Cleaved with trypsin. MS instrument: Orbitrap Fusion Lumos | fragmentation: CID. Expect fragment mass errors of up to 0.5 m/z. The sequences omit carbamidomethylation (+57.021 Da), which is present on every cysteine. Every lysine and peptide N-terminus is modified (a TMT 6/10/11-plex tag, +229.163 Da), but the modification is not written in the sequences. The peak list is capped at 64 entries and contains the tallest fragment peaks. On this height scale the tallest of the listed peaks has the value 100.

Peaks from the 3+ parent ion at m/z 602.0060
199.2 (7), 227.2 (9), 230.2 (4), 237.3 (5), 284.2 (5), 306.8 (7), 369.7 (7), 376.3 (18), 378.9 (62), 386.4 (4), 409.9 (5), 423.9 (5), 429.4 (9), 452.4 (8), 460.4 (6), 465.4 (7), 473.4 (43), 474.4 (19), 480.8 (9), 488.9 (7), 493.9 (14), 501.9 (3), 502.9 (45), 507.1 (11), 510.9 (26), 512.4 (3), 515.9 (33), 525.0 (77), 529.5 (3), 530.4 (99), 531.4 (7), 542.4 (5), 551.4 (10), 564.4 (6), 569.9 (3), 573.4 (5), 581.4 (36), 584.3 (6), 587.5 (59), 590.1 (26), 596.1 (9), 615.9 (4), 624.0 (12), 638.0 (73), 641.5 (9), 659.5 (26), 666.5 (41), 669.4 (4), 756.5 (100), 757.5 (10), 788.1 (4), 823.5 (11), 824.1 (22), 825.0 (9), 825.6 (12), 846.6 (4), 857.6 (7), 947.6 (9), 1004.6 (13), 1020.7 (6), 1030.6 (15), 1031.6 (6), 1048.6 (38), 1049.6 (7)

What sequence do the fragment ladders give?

Precursor (3+) at m/z 602.0060: neutral mass 1802.996 Da.

For the y series, read from the C-terminus and start from water plus a proton (19.018):
y1 376.3: +357.3 = K(+229.16)
y2 473.4: +97.1 = P
y3 530.4: +57.0 = G
y4 659.5: +129.1 = E
y5 756.5: +97.0 = P
y6 857.6: +101.1 = T
Step from the last y ion to MH+: 946.4 = an unassigned stretch

b ions in order from the N-terminus, measured from a proton (1.007):
b1 386.4: +385.4 = R with the terminal +229.16
b? 846.6: +460.2 = an unassigned stretch
b? 947.6: +101.0 = T
b? 1048.6: +101.0 = T

Combined: R<460.2>TTPEGPK. These steps give only the mass of each gap.

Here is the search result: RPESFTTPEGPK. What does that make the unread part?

PESF accounts for the 460.2 gap (calc. 460.196).
Peptide mass: 1802.993 Da (calculated).

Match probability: 99%
Assigned peaks: 237.3: y2++, 306.8: b3++, 376.3: y1, 378.9: y5++, 386.4: b1, 423.9: b5++, 429.4: y6++, 473.4: y2, 512.4: y3-H2O, 515.9: b7-H2O++, 525.0: b7++, 530.4: y3, 531.4: y3 isotope, 564.4: b8-H2O++, 573.4: b8++, 596.1: parent-H2O+++, 638.0: b9++, 641.5: y4-H2O, 659.5: y4, 666.5: b10++, 756.5: y5, 757.5: y5 isotope, 846.6: b5, 857.6: y6, 947.6: b6, 1030.6: b7-H2O, 1048.6: b7, 1049.6: b7 isotope